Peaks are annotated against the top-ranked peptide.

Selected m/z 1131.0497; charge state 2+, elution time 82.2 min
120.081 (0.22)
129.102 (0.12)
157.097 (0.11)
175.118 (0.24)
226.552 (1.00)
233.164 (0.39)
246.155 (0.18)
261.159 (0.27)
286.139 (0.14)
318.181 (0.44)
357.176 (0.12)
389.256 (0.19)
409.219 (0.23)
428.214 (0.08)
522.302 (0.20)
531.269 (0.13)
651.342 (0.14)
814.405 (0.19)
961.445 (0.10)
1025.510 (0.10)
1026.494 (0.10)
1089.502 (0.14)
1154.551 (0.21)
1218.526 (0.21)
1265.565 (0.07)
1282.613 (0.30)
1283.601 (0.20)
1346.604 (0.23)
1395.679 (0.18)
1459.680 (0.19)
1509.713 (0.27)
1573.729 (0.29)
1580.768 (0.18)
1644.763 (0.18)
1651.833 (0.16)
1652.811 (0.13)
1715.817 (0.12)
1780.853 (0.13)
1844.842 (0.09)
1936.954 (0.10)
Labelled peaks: [(175.118, "y1 +R"), (246.155, "y2 +A"), (409.219, "y3 +Y"), (522.302, "y4 +L"), (651.342, "y5 +E"), (814.405, "y6 +Y"), (961.445, "y7 +M[Oxidation]"), (1089.502, "y8 +Q"), (1346.604, "y10 +QE"), (1459.680, "y11 +L"), (1573.729, "y12 +N"), (1644.763, "y13 +A"), (1715.817, "y14 +A"), (1844.842, "y15 +E"), (261.159, "b2 +FI"), (318.181, "b3 +G"), (1154.551, "y9-CH4SO"), (1395.679, "y11-CH4SO"), (1580.768, "y13-CH4SO"), (1780.853, "y15-CH4SO"), (233.164, "a2"), (129.102, "internal GV-CO"), (157.097, "internal GV"), (286.139, "internal GVE"), (357.176, "internal GVEA"), (120.081, "imm F")]
Proposed sequence: FIGVEAANLQEQM[Oxidation]YELYAR
Confidence in the match: 0.99
PTMs: oxidation on M13; Calculated mass: 2260.0834 Da; Share of listed intensity explained: 63%; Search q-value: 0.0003; From protein: Uncharacterized protein (CBS1_09925, A0AAE6CEC7); Measured neutral mass: 2260.085 Da; Termini: one end was not made by the enzyme

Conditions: Species sampled: Fervidobacterium changbaicum. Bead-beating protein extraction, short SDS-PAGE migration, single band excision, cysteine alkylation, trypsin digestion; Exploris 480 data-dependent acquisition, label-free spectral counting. The sample: strain: CBS-1; genome: CP026721. Cleavage enzyme: trypsin. Mass spectrometer used: Orbitrap Exploris 480.